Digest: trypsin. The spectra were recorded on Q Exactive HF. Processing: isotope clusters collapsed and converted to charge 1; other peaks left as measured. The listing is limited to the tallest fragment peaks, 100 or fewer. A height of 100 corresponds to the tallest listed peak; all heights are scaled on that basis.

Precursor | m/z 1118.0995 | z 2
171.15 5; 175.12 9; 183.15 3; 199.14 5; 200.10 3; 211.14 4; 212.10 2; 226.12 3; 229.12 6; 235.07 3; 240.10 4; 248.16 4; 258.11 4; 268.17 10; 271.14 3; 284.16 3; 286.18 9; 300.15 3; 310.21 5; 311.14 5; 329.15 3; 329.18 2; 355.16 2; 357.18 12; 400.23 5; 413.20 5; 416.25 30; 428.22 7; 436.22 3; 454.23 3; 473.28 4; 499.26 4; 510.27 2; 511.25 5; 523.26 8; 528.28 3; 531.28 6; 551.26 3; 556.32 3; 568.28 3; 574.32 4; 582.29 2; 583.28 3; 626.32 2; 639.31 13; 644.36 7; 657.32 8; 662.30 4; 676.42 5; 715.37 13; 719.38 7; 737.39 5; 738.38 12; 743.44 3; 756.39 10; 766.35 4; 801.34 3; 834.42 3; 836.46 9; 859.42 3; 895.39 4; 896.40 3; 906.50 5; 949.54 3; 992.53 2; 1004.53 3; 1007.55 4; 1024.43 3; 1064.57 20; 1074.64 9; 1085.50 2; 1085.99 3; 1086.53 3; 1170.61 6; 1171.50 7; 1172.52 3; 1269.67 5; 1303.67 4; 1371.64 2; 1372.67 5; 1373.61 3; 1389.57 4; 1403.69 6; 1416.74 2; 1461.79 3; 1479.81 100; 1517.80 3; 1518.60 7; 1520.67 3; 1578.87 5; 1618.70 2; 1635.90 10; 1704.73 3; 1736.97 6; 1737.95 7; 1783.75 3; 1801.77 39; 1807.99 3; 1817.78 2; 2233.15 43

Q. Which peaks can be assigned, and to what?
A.
248.16 y2
416.25 y4
531.28 y5
644.36 y6
743.44 y7
906.50 y8
1007.55 y9
1170.61 y10
1269.67 y11
1479.81 y13
1578.87 y14
1635.90 y15
1736.97 y16
1807.99 y17
229.12 b2
357.18 b3
428.22 b4
499.26 b5
657.32 b7
756.39 b8
1461.79 y13-H2O
582.29 b6-H2O
583.28 b6-NH3
639.31 b7-H2O
738.38 b8-H2O
329.18 a3
183.15 PI-CO internal
200.10 QA internal
211.14 PI internal
240.10 EQ-H2O internal
258.11 EQ internal
271.14 QAA internal
310.21 VPI internal
311.14 EQA-H2O internal
329.15 EQA internal
473.28 PIVY internal
574.32 PIVYT internal
737.39 PIVYTY internal

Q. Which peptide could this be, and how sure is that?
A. VEQAATGVPIVYTYVLDPATK, confident, 99%

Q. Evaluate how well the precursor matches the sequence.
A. With a calculated m/z of 1118.0990, the error comes to +0.4 ppm.

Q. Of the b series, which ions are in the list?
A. b2, b3, b4, b5, b7 and b8.

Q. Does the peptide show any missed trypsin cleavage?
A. Missed cleavages: none.

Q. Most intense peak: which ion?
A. Identity of m/z 1479.81: y13 - the last 13 residues (PIVYTYVLDPATK), charge 1+.